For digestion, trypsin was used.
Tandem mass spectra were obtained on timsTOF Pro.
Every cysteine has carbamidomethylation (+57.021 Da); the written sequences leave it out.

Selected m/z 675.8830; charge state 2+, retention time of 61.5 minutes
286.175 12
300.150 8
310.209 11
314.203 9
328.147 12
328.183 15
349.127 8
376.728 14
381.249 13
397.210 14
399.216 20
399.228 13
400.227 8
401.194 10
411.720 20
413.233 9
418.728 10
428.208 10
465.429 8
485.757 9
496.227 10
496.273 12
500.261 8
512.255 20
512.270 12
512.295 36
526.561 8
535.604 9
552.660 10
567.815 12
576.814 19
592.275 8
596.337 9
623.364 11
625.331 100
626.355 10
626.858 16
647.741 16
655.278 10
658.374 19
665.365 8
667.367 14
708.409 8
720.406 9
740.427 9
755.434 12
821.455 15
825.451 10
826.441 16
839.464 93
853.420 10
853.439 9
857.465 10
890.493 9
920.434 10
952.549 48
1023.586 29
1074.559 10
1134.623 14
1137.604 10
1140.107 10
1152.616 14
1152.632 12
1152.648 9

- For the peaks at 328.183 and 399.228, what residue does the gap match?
  Delta = 71.045; match: alanine (A) (residue mass 71.037).

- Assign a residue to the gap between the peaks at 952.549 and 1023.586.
  Delta = 71.037; match: alanine (A) (residue mass 71.037).

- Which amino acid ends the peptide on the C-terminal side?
  Lysine, K.

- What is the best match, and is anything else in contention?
  VVEALTLLNNHK
Match probability: 0.99

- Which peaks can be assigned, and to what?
  y5+ at 625.331, y7+ at 839.464, y8+ at 952.549, y9++ at 512.295, y9+ at 1023.586, y4+ at 512.255, y7-NH3++ at 411.720, y10++ at 576.814, b3+ at 328.183, y7-H2O+ at 821.455, precursor-NH3++ at 667.367, y10-H2O+ at 1134.623, b4+ at 399.228, internal-ALT at 286.175, y10-H2O++ at 567.815, y10+ at 1152.632, y11++ at 626.355, internal-VEAL at 413.233

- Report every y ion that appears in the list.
  y4, y5, y7, y8, y9, y10 and y11.

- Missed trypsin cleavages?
  Missed sites: 0.